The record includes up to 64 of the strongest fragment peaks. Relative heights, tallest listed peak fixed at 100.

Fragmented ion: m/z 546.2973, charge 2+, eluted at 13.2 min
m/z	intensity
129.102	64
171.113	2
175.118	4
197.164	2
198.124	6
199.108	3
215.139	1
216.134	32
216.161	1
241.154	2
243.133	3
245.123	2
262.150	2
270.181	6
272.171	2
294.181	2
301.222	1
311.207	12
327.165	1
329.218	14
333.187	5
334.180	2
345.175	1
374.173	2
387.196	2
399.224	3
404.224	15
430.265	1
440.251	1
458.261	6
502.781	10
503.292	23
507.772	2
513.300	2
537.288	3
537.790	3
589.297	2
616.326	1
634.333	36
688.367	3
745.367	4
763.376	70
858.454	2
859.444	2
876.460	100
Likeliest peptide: SKLEMVAASR
Probability: 99%
Modified residues: none | Elemental formula: C45H82N14O15S | Mass error: -0.4 ppm | Intensity explained: 80% | Backbone bonds with an ion: 9 of 9 | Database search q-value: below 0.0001 | Species: Akkermansia muciniphila | Precursor neutral mass: 1090.580 Da | Residues the ladder does not order: none
Identified fragments:
175.12  y1
262.15  y2
333.19  y3
404.22  y4
503.29  y5
634.33  y6
763.38  y7
876.46  y8
502.78  y9^2+
216.13  b2
329.22  b3
458.26  b4
589.30  b5
688.37  b6
245.12  y2-NH3
387.20  y4-NH3
616.33  y6-H2O
745.37  y7-H2O
858.45  y8-H2O
198.12  b2-H2O
199.11  b2-NH3
311.21  b3-H2O
440.25  b4-H2O
301.22  a3
430.27  a4
537.29  p-H2O^2+
171.11  internal-VA
215.14  internal-LE-CO
243.13  internal-LE
374.17  internal-LEM
537.79  p-H2O^2+ M+1

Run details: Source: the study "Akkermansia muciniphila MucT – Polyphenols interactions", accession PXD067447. Sample species: Akkermansia muciniphila ATCC BAA-835. Recorded for this sample: strain: MucT (ATCC BAA-835); material: cells; medium: basal medium; treatment: vehicle control; time: 21 h. For digestion, trypsin was used. Instrument: Orbitrap Exploris 480, HCD.